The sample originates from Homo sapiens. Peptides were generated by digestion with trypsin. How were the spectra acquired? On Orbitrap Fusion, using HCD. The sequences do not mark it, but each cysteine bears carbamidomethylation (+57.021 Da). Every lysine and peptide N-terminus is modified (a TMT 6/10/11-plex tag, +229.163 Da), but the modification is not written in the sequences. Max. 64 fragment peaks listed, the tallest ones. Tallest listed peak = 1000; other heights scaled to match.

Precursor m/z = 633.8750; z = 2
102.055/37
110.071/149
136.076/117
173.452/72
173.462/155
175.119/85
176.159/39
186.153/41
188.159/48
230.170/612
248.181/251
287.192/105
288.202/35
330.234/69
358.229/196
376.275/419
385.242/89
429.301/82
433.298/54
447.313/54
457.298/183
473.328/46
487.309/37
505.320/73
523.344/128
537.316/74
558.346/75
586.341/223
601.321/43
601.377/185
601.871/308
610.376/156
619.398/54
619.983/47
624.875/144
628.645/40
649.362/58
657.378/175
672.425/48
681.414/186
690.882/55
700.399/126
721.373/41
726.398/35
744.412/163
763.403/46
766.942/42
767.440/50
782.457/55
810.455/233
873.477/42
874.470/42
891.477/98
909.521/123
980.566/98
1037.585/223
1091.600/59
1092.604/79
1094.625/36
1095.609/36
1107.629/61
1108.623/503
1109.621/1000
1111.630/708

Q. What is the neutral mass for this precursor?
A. 1265.735 Da [(m/z − 1.00728) × 2].

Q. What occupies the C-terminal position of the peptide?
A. It is lysine (K).

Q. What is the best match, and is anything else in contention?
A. GAVEASFK (very high)

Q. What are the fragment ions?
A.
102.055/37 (immonium E)
110.071/149 (unassigned)
136.076/117 (unassigned)
173.452/72 (unassigned)
173.462/155 (unassigned)
175.119/85 (unassigned)
176.159/39 (unassigned)
186.153/41 (unassigned)
188.159/48 (unassigned)
230.170/612 (intact tag)
248.181/251 (unassigned)
287.192/105 (b1)
288.202/35 (unassigned)
330.234/69 (a2)
358.229/196 (b2)
376.275/419 (y1)
385.242/89 (unassigned)
429.301/82 (a3)
433.298/54 (unassigned)
447.313/54 (unassigned)
457.298/183 (b3)
473.328/46 (unassigned)
487.309/37 (unassigned)
505.320/73 (unassigned)
523.344/128 (y2)
537.316/74 (unassigned)
558.346/75 (a4)
586.341/223 (b4)
601.321/43 (unassigned)
601.377/185 (unassigned)
601.871/308 (unassigned)
610.376/156 (y3)
619.398/54 (unassigned)
619.983/47 (unassigned)
624.875/144 (parent-H2O^2)
628.645/40 (unassigned)
649.362/58 (unassigned)
657.378/175 (b5)
672.425/48 (unassigned)
681.414/186 (y4)
690.882/55 (unassigned)
700.399/126 (unassigned)
721.373/41 (unassigned)
726.398/35 (b6-H2O)
744.412/163 (b6)
763.403/46 (unassigned)
766.942/42 (unassigned)
767.440/50 (unassigned)
782.457/55 (unassigned)
810.455/233 (y5)
873.477/42 (unassigned)
874.470/42 (unassigned)
891.477/98 (b7)
909.521/123 (y6)
980.566/98 (y7)
1037.585/223 (unassigned)
1091.600/59 (unassigned)
1092.604/79 (unassigned)
1094.625/36 (unassigned)
1095.609/36 (unassigned)
1107.629/61 (unassigned)
1108.623/503 (unassigned)
1109.621/1000 (unassigned)
1111.630/708 (unassigned)

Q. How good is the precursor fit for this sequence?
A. Taking 633.8765 as the calculated m/z, the error equals -2.4 ppm.

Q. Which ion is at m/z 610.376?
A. m/z 610.376 is assigned as y3, that is, the last 3 residues (SFK), charge 1+.

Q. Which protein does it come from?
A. Pyruvate kinase PKM (PKM, P14618), residues 415 to 422.